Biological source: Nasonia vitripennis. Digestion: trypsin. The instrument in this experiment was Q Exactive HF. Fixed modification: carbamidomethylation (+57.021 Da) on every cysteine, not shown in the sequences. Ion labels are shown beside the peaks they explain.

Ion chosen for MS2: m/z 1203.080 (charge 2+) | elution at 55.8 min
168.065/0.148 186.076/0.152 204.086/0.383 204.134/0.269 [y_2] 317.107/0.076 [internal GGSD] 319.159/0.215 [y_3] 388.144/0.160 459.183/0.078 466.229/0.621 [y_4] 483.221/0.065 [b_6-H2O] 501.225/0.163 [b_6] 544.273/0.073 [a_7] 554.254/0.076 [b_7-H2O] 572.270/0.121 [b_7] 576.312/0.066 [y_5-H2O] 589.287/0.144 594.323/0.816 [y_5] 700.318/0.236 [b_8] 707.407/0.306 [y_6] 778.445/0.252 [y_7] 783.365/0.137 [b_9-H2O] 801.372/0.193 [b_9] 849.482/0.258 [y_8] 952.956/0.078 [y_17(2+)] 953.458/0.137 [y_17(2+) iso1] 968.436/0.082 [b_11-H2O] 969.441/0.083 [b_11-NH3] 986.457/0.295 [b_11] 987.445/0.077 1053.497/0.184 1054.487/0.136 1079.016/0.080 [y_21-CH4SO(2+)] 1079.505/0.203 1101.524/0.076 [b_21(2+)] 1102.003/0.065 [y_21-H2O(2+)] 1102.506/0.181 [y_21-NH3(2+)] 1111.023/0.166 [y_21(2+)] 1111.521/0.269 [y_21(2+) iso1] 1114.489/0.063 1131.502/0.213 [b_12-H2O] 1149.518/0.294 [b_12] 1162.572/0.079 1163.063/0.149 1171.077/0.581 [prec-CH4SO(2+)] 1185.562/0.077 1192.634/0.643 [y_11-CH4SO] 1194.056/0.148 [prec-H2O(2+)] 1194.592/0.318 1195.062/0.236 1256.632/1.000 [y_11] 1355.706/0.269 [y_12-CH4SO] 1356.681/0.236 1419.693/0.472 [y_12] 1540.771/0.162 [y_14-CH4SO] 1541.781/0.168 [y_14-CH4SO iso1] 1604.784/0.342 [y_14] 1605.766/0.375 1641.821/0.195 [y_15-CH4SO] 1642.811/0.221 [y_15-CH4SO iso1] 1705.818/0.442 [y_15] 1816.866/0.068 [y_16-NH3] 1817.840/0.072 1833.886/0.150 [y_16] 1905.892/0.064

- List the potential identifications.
  LAGGSDAQTGQYPYM[+15.9949]AAIKFDGK, 99%